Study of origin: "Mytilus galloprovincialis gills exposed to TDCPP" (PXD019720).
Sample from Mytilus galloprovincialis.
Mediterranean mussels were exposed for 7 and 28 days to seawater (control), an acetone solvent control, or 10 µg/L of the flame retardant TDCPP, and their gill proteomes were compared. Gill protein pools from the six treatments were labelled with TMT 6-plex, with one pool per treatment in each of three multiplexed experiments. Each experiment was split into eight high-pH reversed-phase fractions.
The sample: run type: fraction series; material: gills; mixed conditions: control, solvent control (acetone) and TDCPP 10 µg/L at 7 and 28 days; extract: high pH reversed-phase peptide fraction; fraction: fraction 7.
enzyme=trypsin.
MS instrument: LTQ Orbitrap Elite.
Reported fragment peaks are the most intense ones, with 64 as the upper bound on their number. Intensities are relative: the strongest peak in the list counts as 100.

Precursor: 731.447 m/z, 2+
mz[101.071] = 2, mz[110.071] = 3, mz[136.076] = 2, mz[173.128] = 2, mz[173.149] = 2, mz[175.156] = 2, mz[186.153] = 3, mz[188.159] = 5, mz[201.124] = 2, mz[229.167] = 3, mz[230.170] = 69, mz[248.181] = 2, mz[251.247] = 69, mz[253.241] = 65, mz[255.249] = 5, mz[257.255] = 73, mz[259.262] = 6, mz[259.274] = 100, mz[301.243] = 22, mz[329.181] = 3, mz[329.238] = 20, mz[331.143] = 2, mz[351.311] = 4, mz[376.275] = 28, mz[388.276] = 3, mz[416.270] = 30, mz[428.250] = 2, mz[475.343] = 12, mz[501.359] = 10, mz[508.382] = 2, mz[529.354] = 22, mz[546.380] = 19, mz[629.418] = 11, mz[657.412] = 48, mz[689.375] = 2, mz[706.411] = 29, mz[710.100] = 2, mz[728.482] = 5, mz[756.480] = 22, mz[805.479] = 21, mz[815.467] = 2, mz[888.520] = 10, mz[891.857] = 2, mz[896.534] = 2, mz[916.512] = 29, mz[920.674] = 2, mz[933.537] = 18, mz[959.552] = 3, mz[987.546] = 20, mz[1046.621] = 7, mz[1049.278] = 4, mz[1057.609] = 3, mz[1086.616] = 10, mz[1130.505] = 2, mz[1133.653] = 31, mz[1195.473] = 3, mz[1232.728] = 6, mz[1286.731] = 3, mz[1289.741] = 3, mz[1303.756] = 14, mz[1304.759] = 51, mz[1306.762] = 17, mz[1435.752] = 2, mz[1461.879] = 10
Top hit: (+229.16)-VSLQVC(+57.02)AVK(+229.16)
Chance of being right: 99%
Modified residues: a TMT 6/10/11-plex tag on the N-terminus, carbamidomethylation on C6 and a TMT 6/10/11-plex tag on K9
Elemental formula: C59[13C]8H118N14[15N]2O17S
Calculated mass: 1460.8791 Da
Intensity explained: 53%
Bond coverage: 8 of 8
From protein: Chaperonin GroEL (MGAL_10B065034, A0A8B6GSX9)
Location: 291-299
Protein's organism: Mytilus galloprovincialis
Precursor neutral mass: 1460.879 Da
Fragment matches:
mz[101.071] = 2 [Q immonium], mz[110.071] = 3 [n/a], mz[136.076] = 2 [n/a], mz[173.128] = 2 [int. SL-CO], mz[173.149] = 2 [n/a], mz[175.156] = 2 [n/a], mz[186.153] = 3 [n/a], mz[188.159] = 5 [n/a], mz[201.124] = 2 [int. SL], mz[229.167] = 3 [n/a], mz[230.170] = 69 [tag ion], mz[248.181] = 2 [n/a], mz[251.247] = 69 [n/a], mz[253.241] = 65 [n/a], mz[255.249] = 5 [n/a], mz[257.255] = 73 [n/a], mz[259.262] = 6 [n/a], mz[259.274] = 100 [n/a], mz[301.243] = 22 [a1], mz[329.181] = 3 [int. SLQ], mz[329.238] = 20 [b1], mz[331.143] = 2 [int. VC(+57.02)A], mz[351.311] = 4 [n/a], mz[376.275] = 28 [y1], mz[388.276] = 3 [a2], mz[416.270] = 30 [b2], mz[428.250] = 2 [int. SLQV], mz[475.343] = 12 [y2], mz[501.359] = 10 [a3], mz[508.382] = 2 [n/a], mz[529.354] = 22 [b3], mz[546.380] = 19 [y3], mz[629.418] = 11 [a4], mz[657.412] = 48 [b4], mz[689.375] = 2 [n/a], mz[706.411] = 29 [y4], mz[710.100] = 2 [n/a], mz[728.482] = 5 [a5], mz[756.480] = 22 [b5], mz[805.479] = 21 [y5], mz[815.467] = 2 [n/a], mz[888.520] = 10 [a6], mz[891.857] = 2 [n/a], mz[896.534] = 2 [n/a], mz[916.512] = 29 [b6], mz[920.674] = 2 [n/a], mz[933.537] = 18 [y6], mz[959.552] = 3 [a7], mz[987.546] = 20 [b7], mz[1046.621] = 7 [y7], mz[1049.278] = 4 [n/a], mz[1057.609] = 3 [n/a], mz[1086.616] = 10 [b8], mz[1130.505] = 2 [n/a], mz[1133.653] = 31 [y8], mz[1195.473] = 3 [n/a], mz[1232.728] = 6 [n/a], mz[1286.731] = 3 [n/a], mz[1289.741] = 3 [n/a], mz[1303.756] = 14 [n/a], mz[1304.759] = 51 [n/a], mz[1306.762] = 17 [n/a], mz[1435.752] = 2 [n/a], mz[1461.879] = 10 [p]